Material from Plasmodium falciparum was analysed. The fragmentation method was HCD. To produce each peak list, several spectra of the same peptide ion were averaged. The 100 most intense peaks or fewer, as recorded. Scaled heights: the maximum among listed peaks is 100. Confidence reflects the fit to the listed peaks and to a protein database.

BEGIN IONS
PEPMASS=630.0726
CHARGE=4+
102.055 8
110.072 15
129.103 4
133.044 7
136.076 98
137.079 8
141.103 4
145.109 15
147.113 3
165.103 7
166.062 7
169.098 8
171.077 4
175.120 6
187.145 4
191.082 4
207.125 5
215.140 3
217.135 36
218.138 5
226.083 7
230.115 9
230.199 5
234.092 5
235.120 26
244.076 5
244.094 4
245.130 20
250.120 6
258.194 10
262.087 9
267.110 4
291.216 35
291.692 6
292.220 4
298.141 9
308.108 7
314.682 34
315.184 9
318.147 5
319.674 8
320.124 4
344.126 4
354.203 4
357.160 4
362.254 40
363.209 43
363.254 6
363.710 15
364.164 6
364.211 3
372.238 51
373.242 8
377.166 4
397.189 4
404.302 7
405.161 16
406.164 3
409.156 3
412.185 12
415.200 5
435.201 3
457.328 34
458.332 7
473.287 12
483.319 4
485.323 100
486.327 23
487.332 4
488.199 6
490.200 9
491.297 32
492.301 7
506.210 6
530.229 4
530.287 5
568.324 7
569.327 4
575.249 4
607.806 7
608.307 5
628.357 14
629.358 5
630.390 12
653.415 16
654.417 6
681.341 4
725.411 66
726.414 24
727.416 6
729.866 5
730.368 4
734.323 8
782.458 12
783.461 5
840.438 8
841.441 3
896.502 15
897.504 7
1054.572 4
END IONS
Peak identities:
  291.216 y1 +K[iTRAQ4plex]
  362.254 y2 +A
  491.297 y3 +E
  628.357 y4 +H
  314.682 y4++
  725.411 y5 +P
  363.209 y5++
  840.438 y6 +D
  1054.572 y8 +TI
  607.806 y9++ +C[Carbamidomethyl]
  681.341 y10++ +F
  729.866 y11++ +P
  258.194 b1 +[iTRAQ4plex]-L
  372.238 b2 +N
  485.323 b3 +I
  653.415 b5 +PA
  782.458 b6 +E
  896.502 b7 +N
  473.287 y3-H2O
  354.203 y5-H2O++
  230.199 a1
  457.328 a3
  141.103 int(PA-CO)
  169.098 int(PA)
  187.145 int(TI-CO)
  207.125 int(PH-CO)
  215.140 int(TI)
  217.135 int(PF-CO)
  226.083 int(EN-H2O)
  234.092 int(C[Carbamidomethyl]T-CO)
  235.120 int(PH)
  244.076 int(C[Carbamidomethyl]T-H2O)
  244.094 int(EN)
  245.130 int(PF)
  262.087 int(C[Carbamidomethyl]T)
  267.110 int(HE)
  298.141 int(PAE)
  308.108 int(FC[Carbamidomethyl])
  364.164 int(PHE)
  405.161 int(PFC[Carbamidomethyl])
  409.156 int(FC[Carbamidomethyl]T)
  412.185 int(PAEN)
  435.201 int(PHEA)
  490.200 int(C[Carbamidomethyl]TID)
  506.210 int(PFC[Carbamidomethyl]T)
  575.249 int(PAENY)
  734.323 int(PFC[Carbamidomethyl]TID)
  102.055 immonium E
  110.072 immonium H
  133.044 immonium C(cam)
  136.076 immonium Y
  145.109 whole tag
  137.079 immonium Y M+1
  218.138 int(PF-CO) M+1
  292.220 y1 M+1
  315.184 y4++ M+1
  363.254 y2 M+1
  363.710 y5++ M+1
  364.211 y5++ M+2
  373.242 b2 M+1
  406.164 int(PFC[Carbamidomethyl]) M+1
  458.332 a3 M+1
  486.327 b3 M+1
  487.332 b3 M+2
  492.301 y3 M+1
  608.307 y9++ M+1
  629.358 y4 M+1
  654.417 b5 M+1
  726.414 y5 M+1
  727.416 y5 M+2
  730.368 y11++ M+1
  783.461 b6 M+1
  841.441 y6 M+1
  897.504 b7 M+1
Sequence: [iTRAQ4plex]-LNIPAENYPFC[Carbamidomethyl]TIDPHEAK[iTRAQ4plex] 0.99
Molecular formula: C108[13C]6H173N27[15N]2O33S
Calculated monoisotopic mass: 2516.2613 Da